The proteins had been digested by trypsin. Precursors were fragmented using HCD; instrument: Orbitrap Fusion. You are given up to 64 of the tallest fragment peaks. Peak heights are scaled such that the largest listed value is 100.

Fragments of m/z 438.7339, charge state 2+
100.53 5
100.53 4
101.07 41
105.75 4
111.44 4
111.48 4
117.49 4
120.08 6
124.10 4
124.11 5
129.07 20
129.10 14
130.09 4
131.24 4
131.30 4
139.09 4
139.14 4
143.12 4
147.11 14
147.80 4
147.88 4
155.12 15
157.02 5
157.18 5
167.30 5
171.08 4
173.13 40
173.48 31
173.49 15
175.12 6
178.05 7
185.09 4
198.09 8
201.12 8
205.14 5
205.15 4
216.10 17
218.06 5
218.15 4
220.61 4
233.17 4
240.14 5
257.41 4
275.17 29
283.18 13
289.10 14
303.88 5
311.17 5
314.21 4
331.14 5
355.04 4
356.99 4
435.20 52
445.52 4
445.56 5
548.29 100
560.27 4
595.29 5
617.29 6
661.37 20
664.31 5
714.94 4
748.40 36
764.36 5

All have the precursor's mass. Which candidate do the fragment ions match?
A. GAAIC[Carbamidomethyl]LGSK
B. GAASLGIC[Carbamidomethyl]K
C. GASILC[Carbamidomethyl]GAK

The answer is GASILC[Carbamidomethyl]GAK, option C. Number of matched b and y ions: 3 for A, 3 for B and 9 for C.

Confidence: 99%
Fragment assignments: 147.11 is y(1); 218.15 is y(2); 275.17 is y(3); 435.20 is y(4); 548.29 is y(5); 661.37 is y(6); 748.40 is y(7); 129.07 is b(2); 216.10 is b(3); 129.10 is y(1)-H2O; 130.09 is y(1)-NH3; 201.12 is y(2)-NH3; 198.09 is b(3)-H2O; 311.17 is b(4)-H2O; 101.07 is a(2); 218.06 is internal C[Carbamidomethyl]G; 289.10 is internal C[Carbamidomethyl]GA; 314.21 is internal SIL; 331.14 is internal LC[Carbamidomethyl]G